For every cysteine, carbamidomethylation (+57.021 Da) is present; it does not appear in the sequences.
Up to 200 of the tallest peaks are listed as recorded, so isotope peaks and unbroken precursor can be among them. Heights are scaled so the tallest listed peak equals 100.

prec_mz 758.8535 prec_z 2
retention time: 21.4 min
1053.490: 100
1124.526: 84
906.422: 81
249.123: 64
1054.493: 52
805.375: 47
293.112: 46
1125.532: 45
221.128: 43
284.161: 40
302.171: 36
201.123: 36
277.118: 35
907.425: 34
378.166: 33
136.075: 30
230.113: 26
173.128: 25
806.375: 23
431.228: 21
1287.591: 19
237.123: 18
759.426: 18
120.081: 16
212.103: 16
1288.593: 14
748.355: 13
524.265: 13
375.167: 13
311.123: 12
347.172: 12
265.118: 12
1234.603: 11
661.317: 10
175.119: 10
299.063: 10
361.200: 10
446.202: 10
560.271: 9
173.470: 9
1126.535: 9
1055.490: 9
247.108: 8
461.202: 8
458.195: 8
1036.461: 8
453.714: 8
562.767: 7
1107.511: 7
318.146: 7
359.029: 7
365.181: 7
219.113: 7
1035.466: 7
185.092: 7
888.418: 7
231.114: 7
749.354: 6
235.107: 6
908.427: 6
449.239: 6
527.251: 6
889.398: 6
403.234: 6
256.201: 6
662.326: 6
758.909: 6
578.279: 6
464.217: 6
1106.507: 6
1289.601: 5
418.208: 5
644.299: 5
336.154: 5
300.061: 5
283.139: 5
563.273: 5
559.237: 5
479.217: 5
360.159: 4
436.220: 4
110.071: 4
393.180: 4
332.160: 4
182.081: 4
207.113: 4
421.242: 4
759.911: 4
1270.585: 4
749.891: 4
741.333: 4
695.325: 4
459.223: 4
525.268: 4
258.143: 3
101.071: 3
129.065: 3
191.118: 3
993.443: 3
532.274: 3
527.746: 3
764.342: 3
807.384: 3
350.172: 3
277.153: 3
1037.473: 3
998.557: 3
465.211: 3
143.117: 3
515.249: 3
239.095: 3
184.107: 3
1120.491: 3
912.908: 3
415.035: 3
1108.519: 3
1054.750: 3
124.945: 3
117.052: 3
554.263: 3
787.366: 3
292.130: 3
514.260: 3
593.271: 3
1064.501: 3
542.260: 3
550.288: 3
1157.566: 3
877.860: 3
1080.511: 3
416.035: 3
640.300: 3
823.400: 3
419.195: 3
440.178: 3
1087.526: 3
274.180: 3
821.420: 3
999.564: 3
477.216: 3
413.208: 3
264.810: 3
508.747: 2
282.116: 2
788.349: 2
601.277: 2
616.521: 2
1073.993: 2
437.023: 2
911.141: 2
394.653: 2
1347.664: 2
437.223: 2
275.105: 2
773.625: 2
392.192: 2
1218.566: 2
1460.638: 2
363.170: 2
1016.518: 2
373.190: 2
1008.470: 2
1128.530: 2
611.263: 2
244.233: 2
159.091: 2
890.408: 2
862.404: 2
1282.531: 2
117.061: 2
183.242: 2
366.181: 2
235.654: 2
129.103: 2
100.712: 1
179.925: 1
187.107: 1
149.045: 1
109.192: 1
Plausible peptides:
1) GATYAFTGSHYWR, 99%
Molecular formula: C71H93N19O19 | Explained intensity: 61% | Source protein: Hemopexin (Hpx, Q91X72)
Fragment assignments: 101.071 [a2+], 110.071 [imm(H)], 120.081 [imm(F)], 129.065 [b2+], 136.075 [imm(Y)], 159.091 [imm(W)], 175.119 [y1+], 191.118 [AF-CO internal], 207.113 [YA-CO internal], 212.103 [b3-H2O+], 219.113 [AF internal], 221.128 [FT-CO internal], 230.113 [b3+], 231.114 [FT-H2O internal], 235.107 [YA internal], 237.123 [TY-CO internal], 247.108 [TY-H2O internal], 249.123 [FT internal], 265.118 [TY internal], 318.146 [ATY-H2O internal], 336.154 [ATY internal], 361.200 [y2+], 365.181 [a4+], 366.181 [a4+ 13C], 375.167 [b4-H2O+], 393.180 [b4+], 436.220 [a5+], 437.223 [a5+ 13C], 446.202 [b5-H2O+], 453.714 [y7++], 464.217 [b5+], 524.265 [y3+], 525.268 [y3+ 13C], 527.251 [y8++], 562.767 [y9++], 563.273 [y9++ 13C], 593.271 [b6-H2O+], 644.299 [y10++], 661.317 [y4+], 662.326 [y4+ 13C], 748.355 [y5+], 749.354 [y5+ 13C], 787.366 [y6-H2O+], 788.349 [y6-NH3+], 805.375 [y6+], 806.375 [y6+ 13C], 807.384 [y6+ 13C2], 888.418 [y7-H2O+], 889.398 [y7-NH3+], 890.408 [y7-NH3+ 13C], 906.422 [y7+], 907.425 [y7+ 13C], 908.427 [y7+ 13C2], 993.443 [b10+], 1036.461 [y8-NH3+], 1037.473 [y8-NH3+ 13C], 1053.490 [y8+], 1054.493 [y8+ 13C], 1055.490 [y8+ 13C2], 1106.507 [y9-H2O+], 1107.511 [y9-H2O+ 13C], 1108.519 [y9-H2O+ 13C2], 1124.526 [y9+], 1125.532 [y9+ 13C], 1126.535 [y9+ 13C2], 1287.591 [y10+], 1288.593 [y10+ 13C], 1289.601 [y10+ 13C2]

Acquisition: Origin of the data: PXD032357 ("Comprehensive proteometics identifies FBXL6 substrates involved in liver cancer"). Biological source: Mus musculus. Sample conditions: material: liver tissue; health: tumour-adjacent tissue. Digestion enzyme: trypsin. Instrument = Orbitrap Fusion; fragmentation = HCD.